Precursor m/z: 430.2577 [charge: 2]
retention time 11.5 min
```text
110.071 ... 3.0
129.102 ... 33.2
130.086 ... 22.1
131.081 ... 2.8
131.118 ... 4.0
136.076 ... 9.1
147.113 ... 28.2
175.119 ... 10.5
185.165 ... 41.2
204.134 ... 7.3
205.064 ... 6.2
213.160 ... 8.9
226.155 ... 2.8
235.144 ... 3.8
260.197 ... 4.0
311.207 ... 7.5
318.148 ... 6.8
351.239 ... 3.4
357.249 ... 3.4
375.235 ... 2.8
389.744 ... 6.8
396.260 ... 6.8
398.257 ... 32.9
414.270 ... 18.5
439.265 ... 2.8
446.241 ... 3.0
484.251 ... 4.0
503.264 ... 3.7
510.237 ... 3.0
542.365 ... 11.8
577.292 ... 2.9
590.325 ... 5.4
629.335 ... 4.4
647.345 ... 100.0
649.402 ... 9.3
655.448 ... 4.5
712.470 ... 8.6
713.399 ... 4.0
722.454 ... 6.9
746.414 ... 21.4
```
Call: M(ox)GLKGPLK (confidence 99%)
Formula: C38H70N10O10S | Explained intensity: 44% | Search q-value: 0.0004 | Protein: Isocitrate dehydrogenase [NAD] subunit alpha, mitochondrial (IDH3A, P50213) | Residues: 93-100 | Taxon: Homo sapiens
Labelled peaks:
ion	m/z
y1-H2O	129.102
p-CH4SO(2+)	398.257
y1	147.113
y1-NH3	130.086
y4	414.270
y5	542.365
b7-CH4SO	649.402
y7	712.470
y4-H2O	396.260
b3	318.148
b2	205.064
y6	655.448
b7	713.399
y2	260.197
b5	503.264
y3	357.249
b4	446.241
b5-CH4SO	439.265

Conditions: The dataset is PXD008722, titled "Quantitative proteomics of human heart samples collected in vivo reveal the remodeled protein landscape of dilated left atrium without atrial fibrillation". Source organism: Homo sapiens. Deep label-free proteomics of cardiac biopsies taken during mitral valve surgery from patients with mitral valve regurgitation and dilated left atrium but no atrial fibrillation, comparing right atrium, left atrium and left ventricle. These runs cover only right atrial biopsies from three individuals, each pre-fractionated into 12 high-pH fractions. Sample conditions: material: right atrium biopsy; clinical group: mitral valve regurgitation; fraction: 9. Protease for the digest: trypsin. Spectra from Q Exactive, fragmentation method HCD.